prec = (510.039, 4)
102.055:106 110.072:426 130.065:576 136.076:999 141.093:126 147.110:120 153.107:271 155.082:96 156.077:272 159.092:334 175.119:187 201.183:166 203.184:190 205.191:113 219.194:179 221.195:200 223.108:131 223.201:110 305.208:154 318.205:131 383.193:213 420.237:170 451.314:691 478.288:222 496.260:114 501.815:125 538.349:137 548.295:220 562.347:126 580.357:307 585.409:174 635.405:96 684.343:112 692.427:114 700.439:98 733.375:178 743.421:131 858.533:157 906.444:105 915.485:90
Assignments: y1 = 451.314 | b3 = 548.295 | internal VEGP = 383.193 | b6 = 733.375 | b1 = 420.237 | y2 = 538.349 | y3^2+ = 318.205 | y4 = 692.427 | imm(E) = 102.055 | y3 = 635.405 | b8-18 = 915.485
Proposed sequence: [iTRAQ8plex]-DAGAGGLSLAVEGPSK[iTRAQ8plex], probability 90%
Elemental formula: C74[13C]14H149N23[15N]2O29; Share of listed intensity explained: 25%; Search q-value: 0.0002; Source protein: Putative filamin-A isoform X4 (C7M84_021889, A0A3R7Q393); Residues: 162-177; Taxon: Penaeus vannamei; Neutral mass: 2036.127 Da; Residues the ladder does not order: A2-G3, A4-G6, L7-E12

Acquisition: Source organism: Penaeus vannamei. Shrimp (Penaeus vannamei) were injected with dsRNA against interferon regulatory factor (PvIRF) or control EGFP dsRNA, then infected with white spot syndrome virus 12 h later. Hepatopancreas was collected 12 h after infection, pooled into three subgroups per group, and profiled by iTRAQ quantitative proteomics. Conditions of this sample: material: hepatopancreas; treatment: white spot syndrome virus infection; time: 12 h post infection. The digesting enzyme was trypsin. Measured on Q Exactive HF.